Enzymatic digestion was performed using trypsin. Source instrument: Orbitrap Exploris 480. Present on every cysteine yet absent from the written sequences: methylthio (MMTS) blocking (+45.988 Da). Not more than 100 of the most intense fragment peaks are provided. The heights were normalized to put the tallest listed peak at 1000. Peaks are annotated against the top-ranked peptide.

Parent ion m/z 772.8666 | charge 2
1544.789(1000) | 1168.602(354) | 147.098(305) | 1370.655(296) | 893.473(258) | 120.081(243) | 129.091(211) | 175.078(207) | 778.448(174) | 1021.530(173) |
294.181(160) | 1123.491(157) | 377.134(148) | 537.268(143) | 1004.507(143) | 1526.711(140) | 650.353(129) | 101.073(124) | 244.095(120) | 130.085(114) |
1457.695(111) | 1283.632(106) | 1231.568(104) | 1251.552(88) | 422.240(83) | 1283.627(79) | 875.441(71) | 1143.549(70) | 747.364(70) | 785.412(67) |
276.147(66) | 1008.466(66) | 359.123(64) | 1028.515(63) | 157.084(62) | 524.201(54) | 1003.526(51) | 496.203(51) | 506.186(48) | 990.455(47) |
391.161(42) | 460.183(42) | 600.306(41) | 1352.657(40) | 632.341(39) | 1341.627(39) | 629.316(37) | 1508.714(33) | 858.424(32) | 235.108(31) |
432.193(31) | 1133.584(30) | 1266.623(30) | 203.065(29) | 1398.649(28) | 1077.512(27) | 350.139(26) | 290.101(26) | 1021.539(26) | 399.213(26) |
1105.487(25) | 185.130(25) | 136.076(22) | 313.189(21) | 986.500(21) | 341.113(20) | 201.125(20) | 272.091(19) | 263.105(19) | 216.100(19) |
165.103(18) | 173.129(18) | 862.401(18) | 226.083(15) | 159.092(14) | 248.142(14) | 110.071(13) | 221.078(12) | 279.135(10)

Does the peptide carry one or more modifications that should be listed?
No modification to report.

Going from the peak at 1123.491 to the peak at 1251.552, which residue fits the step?
gap=128.061; residue=glutamine (Q); residue mass=128.059

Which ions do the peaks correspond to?
1168.60 (y9); 1370.66 (y11); 893.47 (y7); 120.08 (F immonium); 778.45 (y6); 1021.53 (y8); 294.18 (y2); 1123.49 (b10); 377.13 (b4); 537.27 (y4); 1004.51 (y8-NH3); 650.35 (y5); 244.10 (b3-H2O); 130.09 (y1-NH3); 1457.70 (y12); 1251.55 (b11); 422.24 (y3); 1283.63 (y10); 1008.47 (b9); 359.12 (b4-H2O); 524.20 (b5); 1003.53 (y8-H2O); 496.20 (a5); 506.19 (b5-H2O); 990.46 (b9-H2O); 391.16 (DFQ internal); 1352.66 (y11-H2O); 632.34 (y5-H2O); 235.11 (DF-CO internal); 203.07 (SD internal); 290.10 (SSD internal); 1105.49 (b10-H2O); 272.09 (SSD-H2O internal); 263.11 (DF internal)

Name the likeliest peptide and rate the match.
SSSDFQDKLDQFK
Confidence: confident

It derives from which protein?
Protein disulfide-isomerase (EOD39_0113, A0A444UQJ4, Acipenser ruthenus), residues 263 to 275 (shared; other genes: 1).